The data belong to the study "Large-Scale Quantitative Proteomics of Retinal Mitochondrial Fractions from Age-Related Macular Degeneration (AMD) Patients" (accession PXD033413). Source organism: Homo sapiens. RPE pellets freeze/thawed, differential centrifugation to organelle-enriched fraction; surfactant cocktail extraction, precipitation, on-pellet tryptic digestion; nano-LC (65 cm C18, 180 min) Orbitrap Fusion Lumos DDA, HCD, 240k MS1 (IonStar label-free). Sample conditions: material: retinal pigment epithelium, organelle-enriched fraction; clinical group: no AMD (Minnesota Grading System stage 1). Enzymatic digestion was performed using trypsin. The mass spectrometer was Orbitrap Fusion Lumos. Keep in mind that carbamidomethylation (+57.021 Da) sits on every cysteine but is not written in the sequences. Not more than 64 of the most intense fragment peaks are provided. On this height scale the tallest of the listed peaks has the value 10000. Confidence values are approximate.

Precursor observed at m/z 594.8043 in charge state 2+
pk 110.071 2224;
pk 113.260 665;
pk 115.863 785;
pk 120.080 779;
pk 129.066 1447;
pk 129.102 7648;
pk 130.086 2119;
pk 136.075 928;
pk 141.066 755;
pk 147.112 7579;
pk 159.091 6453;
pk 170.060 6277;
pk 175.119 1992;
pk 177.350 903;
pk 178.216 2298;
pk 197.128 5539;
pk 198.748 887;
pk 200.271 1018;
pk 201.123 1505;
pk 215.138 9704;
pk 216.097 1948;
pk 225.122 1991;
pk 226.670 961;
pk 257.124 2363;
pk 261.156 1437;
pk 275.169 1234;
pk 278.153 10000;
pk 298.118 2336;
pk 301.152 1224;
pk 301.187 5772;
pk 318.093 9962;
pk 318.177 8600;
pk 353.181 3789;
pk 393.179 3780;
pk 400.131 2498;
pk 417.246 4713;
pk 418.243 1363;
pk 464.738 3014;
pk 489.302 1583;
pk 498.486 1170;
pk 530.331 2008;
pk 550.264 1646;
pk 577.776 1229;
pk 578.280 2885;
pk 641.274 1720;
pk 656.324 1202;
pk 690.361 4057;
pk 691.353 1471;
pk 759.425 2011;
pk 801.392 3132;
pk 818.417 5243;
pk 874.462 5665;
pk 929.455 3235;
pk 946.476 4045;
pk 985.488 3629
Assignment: EIQQCLVGNK (very strong)
Precursor error: -2.4 ppm; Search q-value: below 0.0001
Fragment annotation: 215.138 a2, 318.177 y3, 129.102 y1-H2O, 147.112 y1, 818.417 y7, 417.246 y4, 690.361 y6, 946.476 y8, 353.181 b3-H2O, 929.455 y8-NH3, 801.392 y7-NH3, 130.086 y1-NH3, 530.331 y5, 225.122 b2-H2O, 641.274 b5-H2O, 261.156 y2, 301.152 y3-NH3